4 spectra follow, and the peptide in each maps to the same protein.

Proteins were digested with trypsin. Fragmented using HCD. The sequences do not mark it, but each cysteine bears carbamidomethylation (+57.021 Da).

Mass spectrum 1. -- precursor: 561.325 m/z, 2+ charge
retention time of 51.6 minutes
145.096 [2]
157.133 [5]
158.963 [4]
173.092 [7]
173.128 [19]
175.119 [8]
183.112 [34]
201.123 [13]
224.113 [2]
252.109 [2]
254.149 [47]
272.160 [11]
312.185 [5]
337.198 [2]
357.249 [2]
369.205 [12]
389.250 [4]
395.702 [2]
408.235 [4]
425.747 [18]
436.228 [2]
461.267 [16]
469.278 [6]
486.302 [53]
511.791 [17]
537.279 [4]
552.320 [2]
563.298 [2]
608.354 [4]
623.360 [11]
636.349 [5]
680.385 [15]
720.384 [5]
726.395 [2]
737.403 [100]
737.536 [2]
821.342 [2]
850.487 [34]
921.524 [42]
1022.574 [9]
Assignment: VTALGGHPTLR - high, 99%
Fragment matches: 175.119 [y(1)]; 389.250 [y(3)]; 486.302 [y(4)]; 623.360 [y(5)]; 312.185 [y(5)^2+]; 680.385 [y(6)]; 737.403 [y(7)]; 369.205 [y(7)^2+]; 850.487 [y(8)]; 425.747 [y(8)^2+]; 921.524 [y(9)]; 461.267 [y(9)^2+]; 1022.574 [y(10)]; 511.791 [y(10)^2+]; 201.123 [b(2)]; 272.160 [b(3)]; 636.349 [b(7)]; 469.278 [y(4)-NH3]; 720.384 [y(7)-NH3]; 183.112 [b(2)-H2O]; 254.149 [b(3)-H2O]; 173.128 [a(2)]; 608.354 [a(7)]; 552.320 [prec-H2O^2+]; 145.096 [int(TA-CO)]; 173.092 [int(TA)]; 252.109 [int(GGH)]

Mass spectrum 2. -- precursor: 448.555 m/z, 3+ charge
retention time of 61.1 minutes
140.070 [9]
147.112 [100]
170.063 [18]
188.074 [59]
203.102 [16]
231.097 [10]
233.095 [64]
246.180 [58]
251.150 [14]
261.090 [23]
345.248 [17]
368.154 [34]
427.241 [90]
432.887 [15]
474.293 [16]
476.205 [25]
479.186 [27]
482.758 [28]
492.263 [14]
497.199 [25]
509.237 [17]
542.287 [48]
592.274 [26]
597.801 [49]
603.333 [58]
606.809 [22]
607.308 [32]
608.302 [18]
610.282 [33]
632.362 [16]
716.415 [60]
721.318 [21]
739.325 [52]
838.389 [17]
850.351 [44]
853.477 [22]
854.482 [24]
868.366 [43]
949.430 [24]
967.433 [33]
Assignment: METEHIEEVVK - high, 99%
Fragment matches: 147.112 [y(1)]; 246.180 [y(2)]; 345.248 [y(3)]; 474.293 [y(4)]; 603.333 [y(5)]; 716.415 [y(6)]; 853.477 [y(7)]; 427.241 [y(7)^2+]; 542.287 [y(9)^2+]; 606.809 [y(10)^2+]; 261.090 [b(2)]; 482.758 [y(8)-H2O^2+]; 597.801 [y(10)-H2O^2+]; 233.095 [a(2)]; 203.102 [int(ET-CO)]; 231.097 [int(ET)]; 251.150 [int(HI)]; 368.154 [int(TEH)]; 497.199 [int(ETEH)]; 509.237 [int(EHIE)]; 607.308 [y(10)^2+ isotope]

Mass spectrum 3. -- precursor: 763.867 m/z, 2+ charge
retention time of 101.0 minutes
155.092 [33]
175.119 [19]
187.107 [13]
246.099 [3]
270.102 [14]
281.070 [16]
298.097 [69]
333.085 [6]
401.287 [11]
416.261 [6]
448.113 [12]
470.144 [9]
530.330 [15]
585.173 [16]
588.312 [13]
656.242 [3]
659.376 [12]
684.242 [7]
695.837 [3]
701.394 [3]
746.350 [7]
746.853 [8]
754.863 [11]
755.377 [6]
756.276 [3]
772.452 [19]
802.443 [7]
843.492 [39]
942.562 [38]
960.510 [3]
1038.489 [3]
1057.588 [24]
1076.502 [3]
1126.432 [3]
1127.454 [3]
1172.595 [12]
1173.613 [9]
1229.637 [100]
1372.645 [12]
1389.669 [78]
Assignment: HCGDDVALEELIR - high, 99%
Fragment matches: 175.119 [y(1)]; 401.287 [y(3)]; 530.330 [y(4)]; 659.376 [y(5)]; 772.452 [y(6)]; 843.492 [y(7)]; 942.562 [y(8)]; 1057.588 [y(9)]; 1229.637 [y(11)]; 1389.669 [y(12)]; 298.097 [b(2)]; 470.144 [b(4)]; 585.173 [b(5)]; 684.242 [b(6)]; 1372.645 [y(12)-NH3]; 270.102 [a(2)]; 656.242 [a(6)]; 754.863 [prec-H2O^2+]; 333.085 [int(CGD)]; 448.113 [int(CGDD)]
Probably mixed in: DVSLDRPVDDESGTTLGDLQR (3+), giving 416.261 [y(3)]; 588.312 [y(5)]; 701.394 [y(6)]; 802.443 [y(7)]; 960.510 [y(9)]

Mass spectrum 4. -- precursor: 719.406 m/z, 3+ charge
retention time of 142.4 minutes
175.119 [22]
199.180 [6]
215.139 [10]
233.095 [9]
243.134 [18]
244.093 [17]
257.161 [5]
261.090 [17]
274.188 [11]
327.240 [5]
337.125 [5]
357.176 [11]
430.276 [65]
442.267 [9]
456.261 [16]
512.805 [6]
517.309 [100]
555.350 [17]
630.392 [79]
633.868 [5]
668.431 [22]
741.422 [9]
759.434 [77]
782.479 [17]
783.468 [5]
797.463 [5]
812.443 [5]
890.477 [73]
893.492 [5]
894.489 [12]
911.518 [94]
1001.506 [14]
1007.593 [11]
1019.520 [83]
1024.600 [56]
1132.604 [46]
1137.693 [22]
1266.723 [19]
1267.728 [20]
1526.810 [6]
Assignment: KVVDLLNEIIEMEISGVVR - high, 99%
Fragment matches: 175.119 [y(1)]; 274.188 [y(2)]; 430.276 [y(4)]; 517.309 [y(5)]; 630.392 [y(6)]; 759.434 [y(7)]; 890.477 [y(8)]; 1019.520 [y(9)]; 1132.604 [y(10)]; 327.240 [b(3)]; 442.267 [b(4)]; 555.350 [b(5)]; 668.431 [b(6)]; 782.479 [b(7)]; 911.518 [b(8)]; 456.261 [b(8)^2+]; 1024.600 [b(9)]; 512.805 [b(9)^2+]; 1137.693 [b(10)]; 1266.723 [b(11)]; 633.868 [b(11)^2+]; 1526.810 [b(13)]; 257.161 [y(2)-NH3]; 741.422 [y(7)-H2O]; 1001.506 [y(9)-H2O]; 894.489 [b(8)-NH3]; 215.139 [int(EI-CO)]; 233.095 [int(EM-CO)]; 243.134 [int(EI)]; 244.093 [int(NE)]; 261.090 [int(EM)]; 357.176 [int(LNE)]; 1267.728 [b(11) isotope]

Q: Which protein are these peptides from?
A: Bacterioferritin (B9G79_11270, A0A1Z3N9G4, Bdellovibrio bacteriovorus).

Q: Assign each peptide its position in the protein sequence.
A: KVVDLLNEIIEMEISGVVR (7-25), VTALGGHPTLR (63-73), HCGDDVALEELIR (109-121), METEHIEEVVK (126-136).

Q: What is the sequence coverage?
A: 38% (54 of 142 residues).